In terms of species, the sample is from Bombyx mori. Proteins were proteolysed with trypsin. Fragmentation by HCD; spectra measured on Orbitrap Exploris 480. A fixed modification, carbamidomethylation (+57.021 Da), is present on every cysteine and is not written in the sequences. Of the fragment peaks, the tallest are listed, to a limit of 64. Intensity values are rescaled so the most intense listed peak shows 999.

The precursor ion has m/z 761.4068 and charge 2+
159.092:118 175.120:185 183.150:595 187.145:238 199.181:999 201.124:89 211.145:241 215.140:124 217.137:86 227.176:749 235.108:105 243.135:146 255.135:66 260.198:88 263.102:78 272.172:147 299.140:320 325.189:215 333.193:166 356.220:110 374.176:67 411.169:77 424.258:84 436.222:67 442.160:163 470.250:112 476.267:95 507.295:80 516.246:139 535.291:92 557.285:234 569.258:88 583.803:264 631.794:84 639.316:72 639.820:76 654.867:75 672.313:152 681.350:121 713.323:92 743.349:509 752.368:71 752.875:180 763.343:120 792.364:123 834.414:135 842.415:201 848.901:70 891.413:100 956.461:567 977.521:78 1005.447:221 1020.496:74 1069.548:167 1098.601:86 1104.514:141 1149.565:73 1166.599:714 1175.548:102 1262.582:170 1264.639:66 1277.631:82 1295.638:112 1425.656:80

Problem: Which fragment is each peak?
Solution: 333.193 (y2); 470.250 (y3); 557.285 (y4); 672.313 (y5); 743.349 (y6); 842.415 (y7); 956.461 (y8); 1069.548 (y9); 1166.599 (y10); 583.803 (y10(2+)); 1295.638 (y11); 227.176 (b2); 356.220 (b3); 1149.565 (y10-NH3); 1277.631 (y11-H2O); 639.316 (y11-H2O(2+)); 199.181 (a2); 183.150 (int PI-CO); 211.145 (int PI); 215.140 (int LE-CO); 243.135 (int LE); 325.189 (int PIN); 424.258 (int PINV); 159.092 (imm. W); 639.820 (y11-H2O(2+)+i)

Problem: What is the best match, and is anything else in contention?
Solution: {"LLEPINVADSHWK": "99%"}
Likely co-fragmented peptide: YYDFLSAYSAVNQGHCHPR (3+), giving 175.120 (y1); 272.172 (y2); 442.160 (b3); 763.343 (y6); 1005.447 (y8); 1104.514 (y9); 1175.548 (y10); 1262.582 (y11); 1425.656 (y12)